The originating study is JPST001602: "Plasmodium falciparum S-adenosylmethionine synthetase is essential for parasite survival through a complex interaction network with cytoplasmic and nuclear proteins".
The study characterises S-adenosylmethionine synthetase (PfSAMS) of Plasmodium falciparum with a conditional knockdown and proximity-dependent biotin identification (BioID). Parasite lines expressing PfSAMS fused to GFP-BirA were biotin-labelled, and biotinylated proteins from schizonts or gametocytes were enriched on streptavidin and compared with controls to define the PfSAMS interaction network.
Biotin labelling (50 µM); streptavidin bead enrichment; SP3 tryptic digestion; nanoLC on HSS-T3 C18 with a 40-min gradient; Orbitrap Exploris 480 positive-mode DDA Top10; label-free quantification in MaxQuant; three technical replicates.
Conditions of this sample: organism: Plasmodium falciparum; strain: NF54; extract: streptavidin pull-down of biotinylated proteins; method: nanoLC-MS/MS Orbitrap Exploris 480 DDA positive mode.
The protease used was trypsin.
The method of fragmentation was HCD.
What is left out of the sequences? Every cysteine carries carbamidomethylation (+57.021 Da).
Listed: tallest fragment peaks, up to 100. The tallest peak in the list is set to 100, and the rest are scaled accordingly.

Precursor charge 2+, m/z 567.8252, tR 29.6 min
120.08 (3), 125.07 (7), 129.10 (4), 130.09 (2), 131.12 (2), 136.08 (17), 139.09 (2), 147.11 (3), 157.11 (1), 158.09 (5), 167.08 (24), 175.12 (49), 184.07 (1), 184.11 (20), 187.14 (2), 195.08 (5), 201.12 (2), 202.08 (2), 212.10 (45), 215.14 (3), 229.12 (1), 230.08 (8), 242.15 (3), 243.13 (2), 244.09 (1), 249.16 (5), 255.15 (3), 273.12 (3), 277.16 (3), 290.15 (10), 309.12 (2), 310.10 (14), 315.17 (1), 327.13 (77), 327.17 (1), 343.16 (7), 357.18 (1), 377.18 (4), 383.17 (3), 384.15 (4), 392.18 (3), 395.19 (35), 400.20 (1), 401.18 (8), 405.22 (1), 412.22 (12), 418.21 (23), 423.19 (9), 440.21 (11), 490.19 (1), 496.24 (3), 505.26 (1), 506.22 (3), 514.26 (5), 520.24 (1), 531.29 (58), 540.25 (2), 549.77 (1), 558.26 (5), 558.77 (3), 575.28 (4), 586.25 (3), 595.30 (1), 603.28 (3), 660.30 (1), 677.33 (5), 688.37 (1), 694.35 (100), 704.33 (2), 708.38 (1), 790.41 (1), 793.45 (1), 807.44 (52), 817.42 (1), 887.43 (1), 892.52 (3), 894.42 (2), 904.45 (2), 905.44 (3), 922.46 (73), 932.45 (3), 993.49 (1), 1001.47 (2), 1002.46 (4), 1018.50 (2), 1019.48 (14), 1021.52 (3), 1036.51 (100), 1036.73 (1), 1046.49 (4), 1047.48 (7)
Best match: IEELKDFLK 65%; anything else 35%
Measured neutral mass: 1133.636 Da
What each peak is: imm(F) at 120.08; y1-H2O at 129.10; y1-NH3 at 130.09; y1 at 147.11; a2 at 215.14; b2 at 243.13; y4-NH3 at 505.26; y7 at 892.52